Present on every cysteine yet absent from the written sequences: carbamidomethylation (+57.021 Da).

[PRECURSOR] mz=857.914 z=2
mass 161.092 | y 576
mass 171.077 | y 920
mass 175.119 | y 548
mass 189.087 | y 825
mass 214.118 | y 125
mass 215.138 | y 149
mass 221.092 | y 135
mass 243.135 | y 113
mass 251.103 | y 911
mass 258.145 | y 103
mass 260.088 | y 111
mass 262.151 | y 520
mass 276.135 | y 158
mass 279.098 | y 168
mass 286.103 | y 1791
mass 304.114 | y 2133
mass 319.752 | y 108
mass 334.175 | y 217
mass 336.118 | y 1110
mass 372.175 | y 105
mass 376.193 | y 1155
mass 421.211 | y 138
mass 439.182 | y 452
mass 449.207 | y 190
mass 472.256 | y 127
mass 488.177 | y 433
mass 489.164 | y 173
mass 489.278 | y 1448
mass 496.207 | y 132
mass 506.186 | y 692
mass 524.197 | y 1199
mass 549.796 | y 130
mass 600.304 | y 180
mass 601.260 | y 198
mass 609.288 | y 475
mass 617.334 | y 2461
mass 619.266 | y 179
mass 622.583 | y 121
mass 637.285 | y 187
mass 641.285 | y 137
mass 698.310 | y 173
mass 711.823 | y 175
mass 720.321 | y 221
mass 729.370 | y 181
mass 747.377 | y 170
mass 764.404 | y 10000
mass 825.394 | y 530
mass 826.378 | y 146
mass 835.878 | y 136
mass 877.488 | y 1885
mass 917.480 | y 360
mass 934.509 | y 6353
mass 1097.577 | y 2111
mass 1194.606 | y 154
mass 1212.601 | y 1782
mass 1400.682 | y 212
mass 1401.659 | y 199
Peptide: (+43.01)-DRSTDYGIFQINSR
Estimated confidence: 99%
Other possibilities: n/a
Theoretical neutral mass: 1713.8071 Da
Share of listed intensity explained: 83%
Bonds covered: 11 of 13
Protein's organism: Homo sapiens
Precursor neutral mass: 1713.813 Da
Order not fixed by the main ion series: D1-R2, S3-T4
Fragment annotation:
mz,ion
175.119,y1
262.151,y2
376.193,y3
489.278,y4
617.334,y5
764.404,y6
877.488,y7
934.509,y8
1097.577,y9
1212.601,y10
1400.682,y12
472.256,y4-NH3
600.304,y5-NH3
747.377,y6-NH3
917.480,y8-NH3
161.092,ST-CO internal
171.077,ST-H2O internal
189.087,ST internal
221.092,YG internal
251.103,DY-CO internal
276.135,FQ internal
279.098,DY internal
286.103,STD-H2O internal
304.114,STD internal
334.175,YGI internal
336.118,DYG internal

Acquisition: Source species: Homo sapiens. Fragmentation type: HCD.